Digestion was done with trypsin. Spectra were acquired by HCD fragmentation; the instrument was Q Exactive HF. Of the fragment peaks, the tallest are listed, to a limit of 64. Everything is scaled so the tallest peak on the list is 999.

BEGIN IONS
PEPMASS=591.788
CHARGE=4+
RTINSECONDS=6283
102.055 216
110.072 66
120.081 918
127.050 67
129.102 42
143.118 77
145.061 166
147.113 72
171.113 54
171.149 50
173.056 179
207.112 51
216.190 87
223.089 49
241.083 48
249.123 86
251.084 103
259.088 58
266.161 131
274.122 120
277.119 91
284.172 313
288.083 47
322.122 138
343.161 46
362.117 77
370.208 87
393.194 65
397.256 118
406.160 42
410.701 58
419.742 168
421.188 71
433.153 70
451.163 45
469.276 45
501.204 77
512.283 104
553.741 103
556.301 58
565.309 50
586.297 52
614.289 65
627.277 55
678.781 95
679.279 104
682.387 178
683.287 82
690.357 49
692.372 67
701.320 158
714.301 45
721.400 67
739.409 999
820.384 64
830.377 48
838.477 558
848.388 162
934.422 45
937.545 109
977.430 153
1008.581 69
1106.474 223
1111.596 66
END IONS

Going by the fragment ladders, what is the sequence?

Neutral precursor mass: 2363.123 Da, from m/z 591.788 at charge 4+.

y-ion series, C-terminus onward, starting at 19.018 (water plus a proton):
y1 147.113: +128.095 = K
y2 284.172: +137.059 = H
y3 397.256: +113.084 = L/I
y4 512.283: +115.027 = D
y6 682.387: +170.104 = a gap that could be A + V, or G + L/I
y7 739.409: +57.022 = G
y8 838.477: +99.068 = V
y9 937.545: +99.068 = V
y10 1008.581: +71.036 = A
y11 1111.596: +103.015 = C
From the final y ion to the full peptide (MH+): 1252.53 = a gap that this step does not resolve

For the b series, read from the N-terminus and start from a proton (1.007):
b2 173.056: +172.049 = a gap that could be D + G
b3 288.083: +115.027 = D
b5 501.204: +213.121 = a gap that could be G + R, or N + V
b6 614.289: +113.085 = L/I
b7 701.320: +87.031 = S
b8 848.388: +147.068 = F
b9 977.430: +129.042 = E
b10 1106.474: +129.044 = E

Given the precursor mass, the b ion at 1106.474 and the y ion at 1111.596 break bonds that are 147.07 apart: F

So far the sequence reads <172.049>D<213.121>LSFEEFCAVVG<170.104>DLHK, with masses in place of the unread parts. L is written for L/I.

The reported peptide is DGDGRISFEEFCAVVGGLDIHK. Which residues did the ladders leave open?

172.049 = DG (calculated 172.048)
213.121 = GR (calculated 213.123)
170.104 = GL (calculated 170.106)
Calculated mass 2363.122 Da; observed 2363.123 Da.

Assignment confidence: 99%
Explained peaks:
- 102.06: immonium E
- 110.07: immonium H
- 120.08: immonium F
- 129.10: y1-H2O
- 143.12: internal AV-CO
- 145.06: a2
- 147.11: y1
- 171.11: internal AV
- 173.06: b2
- 223.09: internal FC-CO
- 249.12: internal FE-CO
- 251.08: internal FC
- 266.16: y2-H2O
- 274.12: internal CAV
- 277.12: internal FE
- 284.17: y2
- 288.08: b3
- 322.12: internal FCA
- 343.16: internal GGLD
- 370.21: y7 2+
- 397.26: y3
- 406.16: internal FEE
- 419.74: y8 2+
- 421.19: internal FCAV
- 451.16: internal EFCA
- 469.28: y9 2+
- 501.20: b5
- 512.28: y4
- 553.74: b10 2+
- 556.30: y11 2+
- 586.30: a6
- 614.29: b6
- 627.28: b11 2+
- 678.78: b12 2+
- 679.28: b12 2+ iso1
- 682.39: y6
- 701.32: b7
- 714.30: b13 2+
- 721.40: y7-H2O
- 739.41: y7
- 830.38: b8-H2O
- 838.48: y8
- 848.39: b8
- 937.55: y9
- 977.43: b9
- 1008.58: y10
- 1106.47: b10
- 1111.60: y11